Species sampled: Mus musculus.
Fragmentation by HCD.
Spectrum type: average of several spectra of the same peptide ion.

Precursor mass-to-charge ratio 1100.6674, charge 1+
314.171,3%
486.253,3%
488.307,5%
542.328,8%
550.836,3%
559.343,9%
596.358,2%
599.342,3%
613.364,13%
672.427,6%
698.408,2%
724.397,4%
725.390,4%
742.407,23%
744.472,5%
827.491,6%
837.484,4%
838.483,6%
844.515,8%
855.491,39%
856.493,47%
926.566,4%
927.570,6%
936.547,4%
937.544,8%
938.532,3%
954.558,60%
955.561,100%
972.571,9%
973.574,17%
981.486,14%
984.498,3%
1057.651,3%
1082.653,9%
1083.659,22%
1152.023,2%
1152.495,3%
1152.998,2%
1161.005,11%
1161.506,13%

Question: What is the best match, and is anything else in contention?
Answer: KQTALAELVK
Probability: 0.99

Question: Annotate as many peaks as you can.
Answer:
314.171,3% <internal LAE>
486.253,3% <?>
488.307,5% <y4>
542.328,8% <b5>
550.836,3% <?>
559.343,9% <y5>
596.358,2% <?>
599.342,3% <?>
613.364,13% <b6>
672.427,6% <y6>
698.408,2% <?>
724.397,4% <b7-18>
725.390,4% <?>
742.407,23% <b7>
744.472,5% <?>
827.491,6% <y8-17>
837.484,4% <b8-18>
838.483,6% <?>
844.515,8% <y8>
855.491,39% <b8>
856.493,47% <?>
926.566,4% <a9>
927.570,6% <?>
936.547,4% <b9-18>
937.544,8% <?>
938.532,3% <?>
954.558,60% <b9>
955.561,100% <?>
972.571,9% <y9>
973.574,17% <?>
981.486,14% <?>
984.498,3% <?>
1057.651,3% <?>
1082.653,9% <precursor-18>
1083.659,22% <?>
1152.023,2% <?>
1152.495,3% <?>
1152.998,2% <?>
1161.005,11% <?>
1161.506,13% <?>